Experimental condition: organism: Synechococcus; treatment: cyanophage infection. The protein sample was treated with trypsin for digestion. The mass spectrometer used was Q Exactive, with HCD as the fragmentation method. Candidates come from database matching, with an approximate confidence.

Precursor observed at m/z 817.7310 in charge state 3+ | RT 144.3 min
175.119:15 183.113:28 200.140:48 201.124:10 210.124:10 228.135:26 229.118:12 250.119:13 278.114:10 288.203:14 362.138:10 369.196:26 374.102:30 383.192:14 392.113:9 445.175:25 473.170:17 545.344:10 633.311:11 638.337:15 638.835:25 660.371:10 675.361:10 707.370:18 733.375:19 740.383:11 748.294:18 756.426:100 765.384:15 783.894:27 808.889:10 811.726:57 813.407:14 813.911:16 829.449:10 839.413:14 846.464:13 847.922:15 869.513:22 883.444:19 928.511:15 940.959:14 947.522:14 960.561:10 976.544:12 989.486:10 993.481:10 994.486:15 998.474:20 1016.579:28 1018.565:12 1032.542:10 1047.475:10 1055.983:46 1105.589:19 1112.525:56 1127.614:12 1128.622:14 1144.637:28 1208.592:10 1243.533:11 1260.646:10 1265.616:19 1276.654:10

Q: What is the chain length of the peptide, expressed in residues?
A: It contains 22 residues.

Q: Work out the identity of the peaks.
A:
175.119 → y1
288.203 → y2
545.344 → y4
660.371 → y5
947.522 → y8
1018.565 → y9
1105.589 → y10
1265.616 → y11
633.311 → y11 2+
740.383 → y13 2+
783.894 → y14 2+
847.922 → y15 2+
883.444 → y16 2+
940.959 → y17 2+
998.474 → y18 2+
1055.983 → y19 2+
1112.525 → y20 2+
228.135 → b2
839.413 → y15-NH3 2+
1047.475 → y19-NH3 2+
210.124 → b2-H2O
200.140 → a2
811.726 → parent-H2O 3+
183.113 → int. TV-H2O
201.124 → int. TV
229.118 → int. ID

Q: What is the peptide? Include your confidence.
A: {"QVIDDDAQSTLC(+57.02)SASTVDKELR": "98%"}